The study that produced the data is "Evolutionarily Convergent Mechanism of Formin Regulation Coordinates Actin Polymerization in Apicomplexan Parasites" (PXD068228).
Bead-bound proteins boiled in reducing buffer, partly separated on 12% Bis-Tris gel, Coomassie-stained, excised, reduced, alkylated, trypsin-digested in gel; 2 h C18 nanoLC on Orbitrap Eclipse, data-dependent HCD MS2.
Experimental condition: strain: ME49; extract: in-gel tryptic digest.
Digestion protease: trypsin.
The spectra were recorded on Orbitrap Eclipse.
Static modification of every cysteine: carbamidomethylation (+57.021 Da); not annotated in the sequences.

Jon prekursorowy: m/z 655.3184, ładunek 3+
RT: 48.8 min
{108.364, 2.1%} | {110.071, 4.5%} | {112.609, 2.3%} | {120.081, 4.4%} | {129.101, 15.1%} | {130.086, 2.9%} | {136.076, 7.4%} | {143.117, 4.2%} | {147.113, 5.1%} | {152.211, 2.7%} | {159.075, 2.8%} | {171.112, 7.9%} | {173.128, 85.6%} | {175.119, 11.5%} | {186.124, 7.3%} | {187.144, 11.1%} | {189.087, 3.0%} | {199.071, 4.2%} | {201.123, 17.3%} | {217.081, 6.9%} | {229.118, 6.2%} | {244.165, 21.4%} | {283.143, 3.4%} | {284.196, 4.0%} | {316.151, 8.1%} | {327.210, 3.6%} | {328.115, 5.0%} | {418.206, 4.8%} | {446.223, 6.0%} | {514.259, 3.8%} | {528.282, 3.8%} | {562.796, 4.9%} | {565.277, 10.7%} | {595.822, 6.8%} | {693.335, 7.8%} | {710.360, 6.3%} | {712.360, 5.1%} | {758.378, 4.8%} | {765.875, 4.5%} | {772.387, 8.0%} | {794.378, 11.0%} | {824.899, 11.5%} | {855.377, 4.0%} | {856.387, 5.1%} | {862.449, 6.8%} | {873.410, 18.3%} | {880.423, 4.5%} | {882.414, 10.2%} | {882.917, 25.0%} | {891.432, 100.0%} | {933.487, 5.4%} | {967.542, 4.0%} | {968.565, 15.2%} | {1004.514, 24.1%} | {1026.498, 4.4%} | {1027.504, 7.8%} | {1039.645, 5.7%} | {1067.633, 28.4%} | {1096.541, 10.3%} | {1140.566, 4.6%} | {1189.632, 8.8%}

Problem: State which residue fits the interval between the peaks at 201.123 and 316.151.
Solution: The spacing comes out at 115.028. That corresponds to aspartate (D), residue mass 115.027.

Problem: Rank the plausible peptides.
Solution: SLDTENDGKLPTQFQDR
Confidence in the match: secure

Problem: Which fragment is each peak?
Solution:
175.119 → y1
418.206 → y3
565.277 → y4
283.143 → y4^2
693.335 → y5
794.378 → y6
891.432 → y7
446.223 → y7^2
1004.514 → y8
1189.632 → y10
824.899 → y14^2
882.414 → y15^2
201.123 → b2
316.151 → b3
873.410 → y7-H2O
765.875 → y13-NH3^2
173.128 → a2
186.124 → internal-GK
189.087 → internal-DT-CO
199.071 → internal-DT-H2O
217.081 → internal-DT
229.118 → internal-LD
120.081 → imm. F

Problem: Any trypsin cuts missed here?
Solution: Missed cleavages: 1; C-terminal to K9.

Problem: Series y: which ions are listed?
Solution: y1, y3, y4, y5, y6, y7, y8, y10, y14 and y15.